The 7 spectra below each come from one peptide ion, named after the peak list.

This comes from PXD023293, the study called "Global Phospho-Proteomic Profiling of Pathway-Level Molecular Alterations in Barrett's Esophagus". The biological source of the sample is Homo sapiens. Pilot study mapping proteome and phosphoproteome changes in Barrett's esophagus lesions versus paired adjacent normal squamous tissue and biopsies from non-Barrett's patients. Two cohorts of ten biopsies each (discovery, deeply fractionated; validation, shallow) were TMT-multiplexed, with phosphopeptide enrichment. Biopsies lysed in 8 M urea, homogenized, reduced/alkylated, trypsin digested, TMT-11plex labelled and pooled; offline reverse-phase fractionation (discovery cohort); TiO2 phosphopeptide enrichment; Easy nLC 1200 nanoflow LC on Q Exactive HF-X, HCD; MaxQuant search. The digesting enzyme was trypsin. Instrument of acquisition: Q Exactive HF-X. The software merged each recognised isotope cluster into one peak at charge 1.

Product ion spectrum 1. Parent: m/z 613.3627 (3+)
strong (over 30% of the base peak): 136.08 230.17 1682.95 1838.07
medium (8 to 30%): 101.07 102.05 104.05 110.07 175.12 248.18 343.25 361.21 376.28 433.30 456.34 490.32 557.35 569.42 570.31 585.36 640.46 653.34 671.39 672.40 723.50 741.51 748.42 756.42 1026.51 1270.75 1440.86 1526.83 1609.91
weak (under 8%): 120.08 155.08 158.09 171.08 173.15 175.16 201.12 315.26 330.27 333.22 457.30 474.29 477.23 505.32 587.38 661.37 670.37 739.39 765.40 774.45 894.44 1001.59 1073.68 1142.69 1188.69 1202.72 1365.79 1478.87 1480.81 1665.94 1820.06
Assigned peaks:
376.28 y1
505.32 y2
765.40 y4
894.44 y5
361.21 b1
474.29 b2
587.38 b3
1073.68 b5
1202.72 b6
333.22 a1
1838.07 precursor
102.05 imm. E
104.05 imm. M
230.17 whole tag
Proposed peptide: (tmt)-MILK(tmt)EEMEK(tmt) (strong)
Molecular formula: C73[13C]12H147N14[15N]3O22S2
Calculated mass: 1837.0662 Da
Precursor mass error: +0.1 ppm
Cleavages seen: 8 of 8
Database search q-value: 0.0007
Protein match: Dematin (DMTN, Q08495)

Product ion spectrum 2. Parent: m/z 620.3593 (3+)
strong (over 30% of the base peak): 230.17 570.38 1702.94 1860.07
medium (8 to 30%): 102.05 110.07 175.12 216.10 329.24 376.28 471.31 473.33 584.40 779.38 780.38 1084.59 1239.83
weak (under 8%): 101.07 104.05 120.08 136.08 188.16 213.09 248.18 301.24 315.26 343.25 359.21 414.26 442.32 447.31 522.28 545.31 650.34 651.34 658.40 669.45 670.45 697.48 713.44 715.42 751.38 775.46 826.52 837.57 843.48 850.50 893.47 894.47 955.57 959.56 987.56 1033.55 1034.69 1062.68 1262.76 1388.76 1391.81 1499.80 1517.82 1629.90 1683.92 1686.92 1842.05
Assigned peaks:
175.12 y1
775.46 y4
1033.55 y6
1388.76 y9
343.25 b1
471.31 b2
584.40 b3
697.48 b4
826.52 b5
955.57 b6
1499.80 y10-17
315.26 a1
101.07 imm. Q
102.05 imm. E
230.17 whole tag
Proposed peptide: (tmt)-LQLLEEENK(tmt)ER (strong)
Molecular formula: C75[13C]8H141N19[15N]2O26
Calculated mass: 1858.0566 Da
Precursor mass error: -0.3 ppm
Cleavages seen: 8 of 10
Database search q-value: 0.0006
Protein match: Mitochondrial fission factor (MFF, Q9GZY8)

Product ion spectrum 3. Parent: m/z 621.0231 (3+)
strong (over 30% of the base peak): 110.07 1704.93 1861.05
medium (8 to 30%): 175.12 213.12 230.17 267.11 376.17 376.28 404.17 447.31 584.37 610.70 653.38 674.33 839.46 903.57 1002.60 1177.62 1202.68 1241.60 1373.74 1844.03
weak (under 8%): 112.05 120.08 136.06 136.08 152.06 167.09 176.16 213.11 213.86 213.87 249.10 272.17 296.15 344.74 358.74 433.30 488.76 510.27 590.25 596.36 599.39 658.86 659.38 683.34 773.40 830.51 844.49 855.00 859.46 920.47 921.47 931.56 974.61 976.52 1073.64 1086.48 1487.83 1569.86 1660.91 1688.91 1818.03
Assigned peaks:
175.12 y1
859.46 y8
358.74 b2^2+
830.51 b3
931.56 b4
1002.60 b5
1073.64 b6
1202.68 b7
658.86 b8^2+
1373.74 b9
1569.86 b11-18
903.57 a4
974.61 a5
1861.05 precursor
230.17 whole tag
Proposed peptide: (tmt)-K(tmt)ENTAAENGLTVR (strong)
Molecular formula: C73[13C]8H139N21[15N]2O26
Calculated mass: 1860.0471 Da
Precursor mass error: +0.2 ppm
Cleavages seen: 9 of 12
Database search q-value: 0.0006
Protein match: General transcription factor 3C polypeptide 1 (GTF3C1, Q12789)

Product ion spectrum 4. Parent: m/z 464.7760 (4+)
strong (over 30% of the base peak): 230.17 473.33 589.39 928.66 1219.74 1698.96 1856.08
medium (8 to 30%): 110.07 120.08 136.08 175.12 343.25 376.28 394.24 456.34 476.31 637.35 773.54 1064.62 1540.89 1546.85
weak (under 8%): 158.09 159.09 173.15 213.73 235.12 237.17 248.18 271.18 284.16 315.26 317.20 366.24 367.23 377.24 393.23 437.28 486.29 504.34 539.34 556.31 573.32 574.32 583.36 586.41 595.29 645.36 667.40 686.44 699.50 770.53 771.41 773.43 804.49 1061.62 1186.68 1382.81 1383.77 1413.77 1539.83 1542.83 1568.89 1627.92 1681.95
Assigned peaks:
175.12 y1
637.35 y4
1219.74 b4
1382.81 b5
1568.89 b6
158.09 y1-17
271.18 y2-17
1540.89 a6
1856.08 precursor
136.08 imm. Y
159.09 imm. W
230.17 whole tag
Proposed peptide: (tmt)-K(tmt)K(tmt)C(cam)DYWIR (strong)
Molecular formula: C77[13C]12H141N18[15N]3O19S
Calculated mass: 1855.0747 Da
Precursor mass error: +0.1 ppm
Cleavages seen: 4 of 7
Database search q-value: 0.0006
Protein match: Neutrophil gelatinase-associated lipocalin (LCN2, P80188)

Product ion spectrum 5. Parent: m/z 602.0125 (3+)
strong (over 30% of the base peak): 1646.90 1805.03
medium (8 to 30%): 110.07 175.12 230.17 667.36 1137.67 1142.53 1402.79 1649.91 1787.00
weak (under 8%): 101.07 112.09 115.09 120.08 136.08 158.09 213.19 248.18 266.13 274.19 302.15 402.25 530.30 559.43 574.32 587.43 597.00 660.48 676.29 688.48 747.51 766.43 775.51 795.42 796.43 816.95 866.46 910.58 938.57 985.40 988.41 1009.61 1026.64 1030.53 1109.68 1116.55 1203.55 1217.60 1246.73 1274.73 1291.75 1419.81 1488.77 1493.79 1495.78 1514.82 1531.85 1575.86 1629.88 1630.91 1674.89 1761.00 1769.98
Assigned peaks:
175.12 y1
274.19 y2
402.25 y3
530.30 y4
667.36 y5
795.42 y6
866.46 y7
1116.55 y9
1217.60 y10
587.43 b1
688.48 b2
775.51 b3
938.57 b4
1009.61 b5
1137.67 b6
1274.73 b7
1402.79 b8
158.09 y1-17
559.43 a1
660.48 a2
747.51 a3
910.58 a4
1109.68 a6
1246.73 a7
101.07 imm. Q
110.07 imm. H
112.09 imm. R-17
136.08 imm. Y
230.17 whole tag
Proposed peptide: (tmt)-K(tmt)TSYAQHQQVR (very strong)
Molecular formula: C73[13C]8H132N22[15N]2O22
Calculated mass: 1803.0157 Da
Precursor mass error: -0.0 ppm
Cleavages seen: 10 of 10
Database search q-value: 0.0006
Protein match: Small ribosomal subunit protein eS1 (RPS3A, P61247)

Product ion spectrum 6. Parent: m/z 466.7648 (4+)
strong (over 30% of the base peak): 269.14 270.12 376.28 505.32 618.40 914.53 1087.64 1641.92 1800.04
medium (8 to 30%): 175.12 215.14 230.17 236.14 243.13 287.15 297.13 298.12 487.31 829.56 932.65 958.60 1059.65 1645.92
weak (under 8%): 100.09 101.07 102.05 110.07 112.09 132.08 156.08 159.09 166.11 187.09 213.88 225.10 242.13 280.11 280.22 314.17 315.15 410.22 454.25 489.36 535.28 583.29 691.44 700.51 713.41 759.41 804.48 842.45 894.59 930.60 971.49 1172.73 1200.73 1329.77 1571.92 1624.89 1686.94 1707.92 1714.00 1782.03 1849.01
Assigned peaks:
175.12 y1
166.11 y2^2+
535.28 y4
700.51 b2
829.56 b3
958.60 b4
1087.64 b5
1200.73 b6
1329.77 b7
713.41 y6-64
842.45 y7-64
971.49 y8-64
930.60 a4
1059.65 a5
1172.73 a6
102.05 imm. E
112.09 imm. R-17
230.17 whole tag
Proposed peptide: (tmt)-K(tmt)LEEELEGM(ox)RR (strong)
Molecular formula: C73[13C]8H140N20[15N]2O25S
Calculated mass: 1863.0290 Da
Precursor mass error: +0.6 ppm
Cleavages seen: 8 of 10
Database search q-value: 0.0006
Protein match: Desmoplakin (DSP, P15924)

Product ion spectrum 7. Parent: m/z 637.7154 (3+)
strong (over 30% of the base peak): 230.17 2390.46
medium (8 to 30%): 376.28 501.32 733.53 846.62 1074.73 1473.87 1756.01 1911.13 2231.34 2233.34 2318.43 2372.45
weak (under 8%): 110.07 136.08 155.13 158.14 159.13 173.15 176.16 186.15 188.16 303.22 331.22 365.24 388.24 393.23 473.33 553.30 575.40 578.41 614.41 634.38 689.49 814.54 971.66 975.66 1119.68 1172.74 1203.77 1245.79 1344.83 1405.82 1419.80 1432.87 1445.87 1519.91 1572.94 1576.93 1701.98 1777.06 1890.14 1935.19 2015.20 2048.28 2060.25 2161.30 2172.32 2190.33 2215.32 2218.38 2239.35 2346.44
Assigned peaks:
376.28 y1
733.53 y2
1405.82 y9
393.23 b1
634.38 b4
501.32 y5-17^2+
365.24 a1
1911.13 precursor
136.08 imm. Y
230.17 whole tag
Proposed peptide: (tmt)-YLGAMQVADK(tmt)K(tmt) (strong)
Molecular formula: C78[13C]12H150N17[15N]3O22S
Calculated mass: 1910.1268 Da
Precursor mass error: -1.3 ppm
Cleavages seen: 5 of 10
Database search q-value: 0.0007
Protein match: Beta-catenin-like protein 1 (CTNNBL1, Q8WYA6)